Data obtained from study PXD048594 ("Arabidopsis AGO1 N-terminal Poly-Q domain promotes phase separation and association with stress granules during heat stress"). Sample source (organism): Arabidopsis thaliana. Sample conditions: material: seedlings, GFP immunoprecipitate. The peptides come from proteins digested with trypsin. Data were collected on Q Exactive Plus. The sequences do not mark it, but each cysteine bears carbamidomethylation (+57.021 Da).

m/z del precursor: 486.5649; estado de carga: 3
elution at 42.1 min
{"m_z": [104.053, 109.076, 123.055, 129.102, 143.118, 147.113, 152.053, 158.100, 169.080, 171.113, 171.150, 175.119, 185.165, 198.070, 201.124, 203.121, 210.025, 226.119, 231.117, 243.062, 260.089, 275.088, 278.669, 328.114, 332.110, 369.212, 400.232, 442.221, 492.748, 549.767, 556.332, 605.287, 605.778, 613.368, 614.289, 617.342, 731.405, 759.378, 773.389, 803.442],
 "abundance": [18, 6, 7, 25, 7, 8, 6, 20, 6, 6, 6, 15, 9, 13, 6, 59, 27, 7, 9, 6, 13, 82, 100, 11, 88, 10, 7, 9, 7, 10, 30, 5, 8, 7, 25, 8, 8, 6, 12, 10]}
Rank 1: MVENTPDDPRQR
Confidence in the match: 99%
Lower-ranked matches: -
Share of listed intensity explained: 43%
Backbone bonds with an ion: 6 of 11
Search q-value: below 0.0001
Order taken from the database: M1-V2, P6-D8, P9-Q11
Peak identities:
- M immonium, 104.053
- y1, 175.119
- a2, 203.121
- b2, 231.117
- y4 2+, 278.669
- PDD internal, 328.114
- y7 2+, 442.221
- y8 2+, 492.748
- y9 2+, 549.767
- y4, 556.332
- y10-H2O 2+, 605.287
- y10-NH3 2+, 605.778
- y10 2+, 614.289